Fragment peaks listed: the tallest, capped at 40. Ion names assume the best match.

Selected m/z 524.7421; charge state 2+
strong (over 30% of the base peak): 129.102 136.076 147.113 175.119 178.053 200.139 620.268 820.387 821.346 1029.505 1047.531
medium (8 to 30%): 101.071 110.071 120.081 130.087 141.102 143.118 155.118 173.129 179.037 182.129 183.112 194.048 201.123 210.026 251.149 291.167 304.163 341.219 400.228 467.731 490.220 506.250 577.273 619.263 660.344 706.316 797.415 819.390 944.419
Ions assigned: 175.12 -> y1, 200.14 -> a2, 577.27 -> y4, 706.32 -> y5, 821.35 -> y6
Suggested sequence: NIDEEC(pam)VR
Estimated probability: 65%
Observed mass: 1047.470 Da

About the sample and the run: Proteins were digested with trypsin. These are deconvoluted peaks, so an ion of higher charge, the precursor included, can appear at its 1+ m/z.